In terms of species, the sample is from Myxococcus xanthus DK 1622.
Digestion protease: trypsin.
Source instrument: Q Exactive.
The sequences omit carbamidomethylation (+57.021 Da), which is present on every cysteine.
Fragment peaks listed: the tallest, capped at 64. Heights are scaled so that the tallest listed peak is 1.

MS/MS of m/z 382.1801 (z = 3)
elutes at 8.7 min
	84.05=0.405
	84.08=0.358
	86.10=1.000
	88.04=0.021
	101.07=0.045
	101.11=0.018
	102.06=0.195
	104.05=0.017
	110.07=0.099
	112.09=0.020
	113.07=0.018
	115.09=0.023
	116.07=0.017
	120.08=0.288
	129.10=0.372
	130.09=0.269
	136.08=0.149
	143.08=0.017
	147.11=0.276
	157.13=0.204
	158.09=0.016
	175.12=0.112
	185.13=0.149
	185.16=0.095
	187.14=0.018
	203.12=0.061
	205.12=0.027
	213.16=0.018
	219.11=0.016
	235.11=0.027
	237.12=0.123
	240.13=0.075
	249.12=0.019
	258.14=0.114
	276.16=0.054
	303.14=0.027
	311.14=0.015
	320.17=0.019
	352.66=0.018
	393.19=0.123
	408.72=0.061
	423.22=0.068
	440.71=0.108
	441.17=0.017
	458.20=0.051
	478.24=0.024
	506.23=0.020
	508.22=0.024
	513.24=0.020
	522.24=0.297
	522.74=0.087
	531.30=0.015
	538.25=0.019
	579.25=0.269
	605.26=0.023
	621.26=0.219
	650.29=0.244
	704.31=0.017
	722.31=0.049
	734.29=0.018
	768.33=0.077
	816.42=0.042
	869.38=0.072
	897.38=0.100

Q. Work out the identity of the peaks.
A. y1 at 147.11 | y2 at 276.16 | y3 at 423.22 | y4 at 538.25 | y7(2+) at 440.71 | y8(2+) at 522.24 | b4 at 478.24 | b6 at 722.31 | b7 at 869.38 | y1-H2O at 129.10 | y1-NH3 at 130.09 | y2-H2O at 258.14 | y8-H2O(2+) at 513.24 | b6-H2O at 704.31 | b6-H2O(2+) at 352.66 | a2 at 237.12 | int(RGED) at 458.20 | int(YRGE) at 506.23 | imm. E-H2O at 84.05 | imm. K-NH3 at 84.08 | imm. D at 88.04 | imm. K at 101.11 | imm. E at 102.06 | imm. R-NH3 at 112.09 | imm. F at 120.08 | imm. Y at 136.08

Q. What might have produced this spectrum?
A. {"TYRGEDFEK": "confident"}